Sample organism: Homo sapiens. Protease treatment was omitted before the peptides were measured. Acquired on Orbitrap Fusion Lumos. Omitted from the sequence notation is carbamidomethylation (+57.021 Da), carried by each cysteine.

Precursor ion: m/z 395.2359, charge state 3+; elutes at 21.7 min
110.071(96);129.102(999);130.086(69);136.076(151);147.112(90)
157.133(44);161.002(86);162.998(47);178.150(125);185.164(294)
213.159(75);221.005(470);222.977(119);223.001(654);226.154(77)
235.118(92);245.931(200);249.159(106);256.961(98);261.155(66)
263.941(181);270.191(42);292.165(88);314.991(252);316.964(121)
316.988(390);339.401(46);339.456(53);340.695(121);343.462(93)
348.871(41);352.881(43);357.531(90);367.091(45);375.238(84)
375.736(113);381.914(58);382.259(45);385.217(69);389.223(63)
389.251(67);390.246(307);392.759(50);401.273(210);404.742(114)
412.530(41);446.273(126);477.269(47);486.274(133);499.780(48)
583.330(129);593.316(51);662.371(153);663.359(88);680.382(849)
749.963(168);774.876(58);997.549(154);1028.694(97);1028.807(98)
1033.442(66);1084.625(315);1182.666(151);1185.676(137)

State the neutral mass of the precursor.
1182.686 Da, i.e. (m/z − 1.00728) × 3.

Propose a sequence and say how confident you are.
VLYKPHGKNK
How sure: high, 99%
Lower-ranked matches: n/a

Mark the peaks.
147.112 (y(1)); 261.155 (y(2)); 389.251 (y(3)); 446.273 (y(4)); 583.330 (y(5)); 292.165 (y(5)^2); 680.382 (y(6)); 340.695 (y(6)^2); 404.742 (y(7)^2); 486.274 (y(8)^2); 1084.625 (y(9)); 213.159 (b(2)); 129.102 (y(1)-H2O); 130.086 (y(1)-NH3); 663.359 (y(6)-NH3); 389.223 (b(7)-H2O^2); 185.164 (a(2)); 110.071 (immonium H); 136.076 (immonium Y)

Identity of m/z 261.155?
The peak at m/z 261.155 is the ion y(2), which here means the last 2 residues (NK), charge 1+.